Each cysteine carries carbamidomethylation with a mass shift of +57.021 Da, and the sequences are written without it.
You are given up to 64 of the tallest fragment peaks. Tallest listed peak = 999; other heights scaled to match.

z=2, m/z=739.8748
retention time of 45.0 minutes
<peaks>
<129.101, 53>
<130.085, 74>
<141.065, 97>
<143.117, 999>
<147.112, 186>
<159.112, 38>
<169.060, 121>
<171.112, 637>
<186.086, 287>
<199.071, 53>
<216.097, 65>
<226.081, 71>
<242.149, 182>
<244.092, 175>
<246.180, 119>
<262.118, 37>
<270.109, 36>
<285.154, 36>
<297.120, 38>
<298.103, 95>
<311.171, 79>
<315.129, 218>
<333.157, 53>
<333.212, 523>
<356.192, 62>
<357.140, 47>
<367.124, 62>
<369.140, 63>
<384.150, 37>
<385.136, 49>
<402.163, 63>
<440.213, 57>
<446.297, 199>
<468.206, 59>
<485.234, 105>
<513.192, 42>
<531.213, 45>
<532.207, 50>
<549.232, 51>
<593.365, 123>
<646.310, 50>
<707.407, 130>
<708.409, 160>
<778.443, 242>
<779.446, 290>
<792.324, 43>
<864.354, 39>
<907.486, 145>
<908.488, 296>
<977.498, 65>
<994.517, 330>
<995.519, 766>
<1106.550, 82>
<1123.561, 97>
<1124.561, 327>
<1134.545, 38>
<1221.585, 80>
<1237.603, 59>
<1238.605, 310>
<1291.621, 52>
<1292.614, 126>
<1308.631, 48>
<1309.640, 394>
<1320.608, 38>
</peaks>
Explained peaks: 147.112 [y_1 +K], 246.180 [y_2 +V], 333.212 [y_3 +S], 446.297 [y_4 +I], 593.365 [y_5 +F], 707.407 [y_6 +N], 778.443 [y_7 +A], 907.486 [y_8 +E], 994.517 [y_9 +S], 1123.561 [y_10 +E], 1237.603 [y_11 +N], 1308.631 [y_12 +A], 171.112 [b_2 +AV], 242.149 [b_3 +A], 356.192 [b_4 +N], 485.234 [b_5 +E], 129.101 [y_1-H2O], 130.085 [y_1-NH3], 977.498 [y_9-NH3], 1291.621 [y_12-NH3], 646.310 [y_12-NH3(2+)], 468.206 [b_5-NH3], 143.117 [a_2], 186.086 [int AN], 216.097 [int NE-CO], 226.081 [int NE-H2O], 244.092 [int NE], 262.118 [int NF], 285.154 [int VAN], 297.120 [int ANE-H2O], 315.129 [int ANE], 333.157 [int ANF], 402.163 [int ANES]
Match: AVANESEANFISVK, probability 0.99
Modifications: none
Elemental formula: C64H103N17O23
Calculated monoisotopic mass: 1477.7413 Da
Precursor mass error: -4.2 ppm
Explained intensity: 58%
Cleavages seen: 12 of 13
Observed mass: 1477.735 Da

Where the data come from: The biological source of the sample is Methanococcus maripaludis. The enzyme used for digestion was trypsin. Mass spectrometer used: Orbitrap Fusion Lumos.